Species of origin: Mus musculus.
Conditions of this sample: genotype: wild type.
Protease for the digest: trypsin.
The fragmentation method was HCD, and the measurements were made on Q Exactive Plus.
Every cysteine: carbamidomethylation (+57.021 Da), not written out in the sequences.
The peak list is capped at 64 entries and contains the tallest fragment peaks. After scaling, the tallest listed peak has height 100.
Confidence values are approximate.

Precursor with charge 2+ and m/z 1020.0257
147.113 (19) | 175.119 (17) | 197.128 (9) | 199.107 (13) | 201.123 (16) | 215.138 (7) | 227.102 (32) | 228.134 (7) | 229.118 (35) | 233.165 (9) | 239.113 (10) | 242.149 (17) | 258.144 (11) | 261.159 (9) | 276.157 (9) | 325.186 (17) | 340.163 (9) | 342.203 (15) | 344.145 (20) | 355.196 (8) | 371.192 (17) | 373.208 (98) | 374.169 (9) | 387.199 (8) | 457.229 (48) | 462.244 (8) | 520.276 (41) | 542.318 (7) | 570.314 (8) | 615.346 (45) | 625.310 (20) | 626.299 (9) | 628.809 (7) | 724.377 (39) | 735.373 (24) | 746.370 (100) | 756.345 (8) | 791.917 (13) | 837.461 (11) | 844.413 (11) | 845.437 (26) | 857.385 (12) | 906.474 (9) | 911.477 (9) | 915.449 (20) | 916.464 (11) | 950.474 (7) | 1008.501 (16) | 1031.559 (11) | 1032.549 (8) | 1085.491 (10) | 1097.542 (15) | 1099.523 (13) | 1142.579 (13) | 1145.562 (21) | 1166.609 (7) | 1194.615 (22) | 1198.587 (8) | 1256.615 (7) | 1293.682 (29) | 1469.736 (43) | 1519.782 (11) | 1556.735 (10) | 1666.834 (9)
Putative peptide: LDLDLPVQHYVPEFPEK, 0.99
Modified residues: none
Elemental formula: C96H143N21O28
Calculated mass: 2038.0411 Da
Mass error: -2.1 ppm
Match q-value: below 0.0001
Protein match: Serine beta-lactamase-like protein LACTB, mitochondrial (Lactb, Q9EP89)
Species: Mus musculus
Precursor neutral mass: 2038.037 Da
Order not shown by the fragments: L1-D2, P6-Q8, P12-E13
Fragment matches: {"147.113": "y1", "276.157": "y2", "373.208": "y3", "520.276": "y4", "746.370": "y6", "845.437": "y7", "1008.501": "y8", "1145.562": "y9", "1469.736": "y12", "735.373": "y12++", "791.917": "y13++", "229.118": "b2", "342.203": "b3", "457.229": "b4", "570.314": "b5", "1031.559": "b9", "1194.615": "b10", "1293.682": "b11", "1519.782": "b13", "1666.834": "b14", "258.144": "y2-H2O", "355.196": "y3-H2O", "201.123": "a2", "542.318": "a5", "197.128": "PV internal", "199.107": "PE-CO internal", "227.102": "PE internal", "228.134": "VQ internal", "325.186": "PVQ internal", "344.145": "DLD internal", "374.169": "PEF internal", "462.244": "PVQH internal", "625.310": "PVQHY internal", "724.377": "PVQHYV internal"}